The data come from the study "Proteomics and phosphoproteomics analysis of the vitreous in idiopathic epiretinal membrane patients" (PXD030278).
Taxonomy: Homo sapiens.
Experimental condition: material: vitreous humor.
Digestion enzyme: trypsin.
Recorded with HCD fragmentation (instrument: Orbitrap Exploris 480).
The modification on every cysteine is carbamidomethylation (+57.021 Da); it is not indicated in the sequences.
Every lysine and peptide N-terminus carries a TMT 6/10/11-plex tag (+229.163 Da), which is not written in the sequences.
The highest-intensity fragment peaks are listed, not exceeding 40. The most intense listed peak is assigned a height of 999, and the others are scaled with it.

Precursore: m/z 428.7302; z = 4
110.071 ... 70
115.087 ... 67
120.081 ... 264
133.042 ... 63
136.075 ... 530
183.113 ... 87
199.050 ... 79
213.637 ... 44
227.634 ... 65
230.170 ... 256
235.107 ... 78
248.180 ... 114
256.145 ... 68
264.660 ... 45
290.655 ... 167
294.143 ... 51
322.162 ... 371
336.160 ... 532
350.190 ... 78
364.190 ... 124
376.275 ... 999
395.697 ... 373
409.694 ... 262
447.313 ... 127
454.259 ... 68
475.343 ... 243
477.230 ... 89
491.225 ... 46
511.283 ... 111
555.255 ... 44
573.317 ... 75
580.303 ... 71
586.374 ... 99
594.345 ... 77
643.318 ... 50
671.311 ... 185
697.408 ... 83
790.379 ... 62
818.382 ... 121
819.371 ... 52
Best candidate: SHGCFYQQVK, confident
Modifications: only the fixed ones; Backbone bonds with an ion: 8 of 9; Source protein: Alpha-2-macroglobulin (A2M, P01023); Organism: Homo sapiens; Precursor neutral mass: 1710.892 Da; Peptide ends: one end was not made by the enzyme; Stretches of unproven order: S1-H2
Matched peaks: 110.071 imm H; 120.081 imm F; 133.042 imm C(cam); 136.075 imm Y; 227.634 b2(2+); 230.170 tag ion; 256.145 b3(2+); 336.160 b4(2+); 376.275 y1; 409.694 b5(2+); 454.259 b2; 475.343 y2; 491.225 b6(2+); 511.283 b3; 555.255 b7(2+); 586.374 y3-NH3; 643.318 a4; 671.311 b4; 818.382 b5